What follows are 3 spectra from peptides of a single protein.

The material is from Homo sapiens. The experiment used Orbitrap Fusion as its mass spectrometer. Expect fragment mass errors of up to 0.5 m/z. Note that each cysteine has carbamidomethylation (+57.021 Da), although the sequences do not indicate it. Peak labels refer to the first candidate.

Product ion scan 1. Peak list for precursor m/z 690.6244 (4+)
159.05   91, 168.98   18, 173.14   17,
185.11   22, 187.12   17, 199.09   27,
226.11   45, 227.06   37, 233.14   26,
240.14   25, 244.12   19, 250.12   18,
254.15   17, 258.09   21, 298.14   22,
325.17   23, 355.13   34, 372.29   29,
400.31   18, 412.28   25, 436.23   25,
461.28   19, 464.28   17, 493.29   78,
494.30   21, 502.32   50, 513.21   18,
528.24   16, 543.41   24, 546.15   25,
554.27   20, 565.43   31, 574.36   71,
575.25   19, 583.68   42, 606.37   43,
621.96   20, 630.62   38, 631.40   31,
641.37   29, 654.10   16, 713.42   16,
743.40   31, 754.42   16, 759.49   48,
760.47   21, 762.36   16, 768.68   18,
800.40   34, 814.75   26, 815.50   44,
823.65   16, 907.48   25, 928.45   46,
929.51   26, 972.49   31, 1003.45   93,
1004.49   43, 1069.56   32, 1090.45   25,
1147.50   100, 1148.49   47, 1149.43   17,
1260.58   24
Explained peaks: 185.11 = y1 | 436.23 = y4 | 493.29 = y5 | 606.37 = y6 | 743.40 = y7 | 372.29 = y7++ | 1003.45 = y9 | 502.32 = y9++ | 1090.45 = y10 | 1147.50 = y11 | 1260.58 = y12 | 759.49 = y15++ | 823.65 = y16++ | 250.12 = b2 | 574.36 = b6 | 400.31 = b8++ | 928.45 = b9 | 621.96 = b11++ | 907.48 = y17-H2O++ | 233.14 = b2-NH3 | 159.05 = Imm-W | 494.30 = y5 isotope | 575.25 = b6 isotope | 929.51 = b9 isotope | 1004.49 = y9 isotope | 1148.49 = y11 isotope
First choice: LK(+8)GPVAPQEWQGSLLGSPYHLGPGPR(+10) - secure

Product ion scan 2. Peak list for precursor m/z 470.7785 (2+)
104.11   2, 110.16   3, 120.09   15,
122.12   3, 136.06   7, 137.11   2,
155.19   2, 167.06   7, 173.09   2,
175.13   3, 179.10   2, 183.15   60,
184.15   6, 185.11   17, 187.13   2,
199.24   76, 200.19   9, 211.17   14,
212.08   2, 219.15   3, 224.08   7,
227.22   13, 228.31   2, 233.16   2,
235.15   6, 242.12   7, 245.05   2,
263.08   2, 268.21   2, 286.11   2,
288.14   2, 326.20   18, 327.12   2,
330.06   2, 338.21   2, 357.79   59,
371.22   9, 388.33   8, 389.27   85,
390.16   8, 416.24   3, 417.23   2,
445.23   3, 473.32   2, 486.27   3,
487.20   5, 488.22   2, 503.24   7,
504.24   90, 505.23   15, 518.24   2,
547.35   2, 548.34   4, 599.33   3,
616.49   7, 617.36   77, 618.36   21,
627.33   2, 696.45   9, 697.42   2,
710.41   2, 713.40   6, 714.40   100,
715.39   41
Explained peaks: 185.11 = y1 | 242.12 = y2 | 389.27 = y3 | 504.24 = y4 | 617.36 = y5 | 714.40 = y6 | 357.79 = y6++ | 227.22 = b2 | 371.22 = y3-H2O | 486.27 = y4-H2O | 487.20 = y4-NH3 | 599.33 = y5-H2O | 696.45 = y6-H2O | 199.24 = a2 | 120.09 = Imm-F | 390.16 = y3 isotope | 488.22 = y4-NH3 isotope | 505.23 = y4 isotope | 618.36 = y5 isotope | 715.39 = y6 isotope
First choice: LLPLDFGR(+10) - secure

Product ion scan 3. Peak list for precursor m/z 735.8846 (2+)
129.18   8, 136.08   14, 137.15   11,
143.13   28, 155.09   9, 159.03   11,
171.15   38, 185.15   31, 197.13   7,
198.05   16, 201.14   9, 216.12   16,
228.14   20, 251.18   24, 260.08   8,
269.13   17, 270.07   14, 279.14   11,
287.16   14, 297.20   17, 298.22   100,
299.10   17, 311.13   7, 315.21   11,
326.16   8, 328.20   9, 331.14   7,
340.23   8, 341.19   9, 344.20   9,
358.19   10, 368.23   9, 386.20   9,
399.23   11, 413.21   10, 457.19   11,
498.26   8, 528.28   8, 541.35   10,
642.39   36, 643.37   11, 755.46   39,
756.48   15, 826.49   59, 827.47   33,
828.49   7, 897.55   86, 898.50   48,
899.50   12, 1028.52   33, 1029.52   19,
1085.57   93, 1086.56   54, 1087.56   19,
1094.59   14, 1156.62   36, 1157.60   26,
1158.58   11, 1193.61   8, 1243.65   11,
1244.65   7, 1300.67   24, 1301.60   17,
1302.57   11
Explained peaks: 185.15 = y1 | 298.22 = y2 | 413.21 = y3 | 541.35 = y4 | 642.39 = y5 | 755.46 = y6 | 826.49 = y7 | 897.55 = y8 | 1028.52 = y9 | 1085.57 = y10 | 1156.62 = y11 | 1243.65 = y12 | 1300.67 = y13 | 171.15 = b2 | 228.14 = b3 | 315.21 = b4 | 386.20 = b5 | 297.20 = b4-H2O | 368.23 = b5-H2O | 143.13 = a2 | 287.16 = a4 | 358.19 = a5 | 643.37 = y5 isotope | 756.48 = y6 isotope | 827.47 = y7 isotope | 898.50 = y8 isotope | 1029.52 = y9 isotope | 1086.56 = y10 isotope | 1157.60 = y11 isotope | 1244.65 = y12 isotope | 1301.60 = y13 isotope
First choice: VAGSAGMAALTQDIR(+10) - secure

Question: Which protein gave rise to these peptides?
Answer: Transferrin receptor protein 2 (TFR2, Q9UP52).

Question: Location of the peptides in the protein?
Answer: VAGSAGMAALTQDIR (166-180), LKGPVAPQEWQGSLLGSPYHLGPGPR (371-396), LLPLDFGR (638-645).

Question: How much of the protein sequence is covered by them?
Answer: 49 of 801 amino acid residues (6%).